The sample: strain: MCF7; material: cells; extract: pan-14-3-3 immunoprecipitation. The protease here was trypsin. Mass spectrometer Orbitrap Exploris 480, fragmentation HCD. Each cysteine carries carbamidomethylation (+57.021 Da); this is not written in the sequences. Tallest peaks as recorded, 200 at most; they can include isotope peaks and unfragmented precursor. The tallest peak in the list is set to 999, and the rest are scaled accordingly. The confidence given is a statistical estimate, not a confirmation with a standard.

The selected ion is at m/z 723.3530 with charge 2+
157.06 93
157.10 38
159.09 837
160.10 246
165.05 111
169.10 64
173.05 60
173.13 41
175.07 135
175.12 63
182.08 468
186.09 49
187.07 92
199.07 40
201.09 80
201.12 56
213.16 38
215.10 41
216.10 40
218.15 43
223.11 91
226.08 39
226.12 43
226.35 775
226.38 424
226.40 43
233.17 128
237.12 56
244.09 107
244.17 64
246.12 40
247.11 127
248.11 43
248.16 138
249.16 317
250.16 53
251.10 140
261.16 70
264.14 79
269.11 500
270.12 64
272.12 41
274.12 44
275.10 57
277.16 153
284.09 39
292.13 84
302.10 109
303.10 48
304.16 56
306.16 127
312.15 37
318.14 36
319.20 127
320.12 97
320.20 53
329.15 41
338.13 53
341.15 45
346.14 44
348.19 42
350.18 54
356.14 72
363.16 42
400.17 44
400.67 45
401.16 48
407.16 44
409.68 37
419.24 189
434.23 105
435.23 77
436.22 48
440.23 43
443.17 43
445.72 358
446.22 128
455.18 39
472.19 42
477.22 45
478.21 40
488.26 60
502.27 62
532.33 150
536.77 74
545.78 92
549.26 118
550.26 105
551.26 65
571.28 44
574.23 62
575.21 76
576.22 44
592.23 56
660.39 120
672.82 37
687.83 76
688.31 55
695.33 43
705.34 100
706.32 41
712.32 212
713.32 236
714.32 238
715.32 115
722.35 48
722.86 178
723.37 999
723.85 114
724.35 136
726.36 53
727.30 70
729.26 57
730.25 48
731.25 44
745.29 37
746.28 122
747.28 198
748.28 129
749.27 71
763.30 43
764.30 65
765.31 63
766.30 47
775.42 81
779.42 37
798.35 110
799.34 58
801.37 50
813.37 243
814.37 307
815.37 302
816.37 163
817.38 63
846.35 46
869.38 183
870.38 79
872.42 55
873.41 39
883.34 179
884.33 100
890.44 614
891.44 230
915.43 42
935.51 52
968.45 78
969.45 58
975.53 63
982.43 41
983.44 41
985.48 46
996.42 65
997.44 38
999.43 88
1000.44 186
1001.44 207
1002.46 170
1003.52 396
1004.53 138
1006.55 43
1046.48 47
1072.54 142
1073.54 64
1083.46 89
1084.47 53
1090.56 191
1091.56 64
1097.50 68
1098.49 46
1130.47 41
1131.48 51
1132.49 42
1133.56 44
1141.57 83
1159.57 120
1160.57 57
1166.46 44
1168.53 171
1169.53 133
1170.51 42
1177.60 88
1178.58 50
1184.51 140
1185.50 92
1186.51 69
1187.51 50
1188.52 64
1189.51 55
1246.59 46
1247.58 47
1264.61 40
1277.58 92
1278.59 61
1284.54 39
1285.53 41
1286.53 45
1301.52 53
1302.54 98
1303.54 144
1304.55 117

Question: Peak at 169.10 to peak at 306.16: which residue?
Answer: Difference 137.06, in line with histidine (H) (residue mass 137.06).

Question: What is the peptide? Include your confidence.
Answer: PAHLLQDDISSSY
Probability: 99%

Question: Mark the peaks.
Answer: 182.08 (y1); 269.11 (y2); 356.14 (y3); 443.17 (y4); 169.10 (b2); 306.16 (b3); 419.24 (b4); 532.33 (b5); 660.39 (b6); 775.42 (b7); 890.44 (b8); 445.72 (b8^2); 1003.52 (b9); 502.27 (b9^2); 1090.56 (b10); 545.78 (b10^2); 1177.60 (b11); 1264.61 (b12); 251.10 (y2-H2O); 338.13 (y3-H2O); 872.42 (b8-H2O); 873.41 (b8-NH3); 1072.54 (b10-H2O); 536.77 (b10-H2O^2); 1159.57 (b11-H2O); 1246.59 (b12-H2O); 1247.58 (b12-NH3); 975.53 (a9); 270.12 (y2 iso1); 446.22 (b8^2 iso1); 891.44 (b8 iso1); 1004.53 (b9 iso1); 1073.54 (b10-H2O iso1); 1091.56 (b10 iso1)

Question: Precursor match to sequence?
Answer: Since the calculated m/z is 723.3490, the error works out to +5.5 ppm.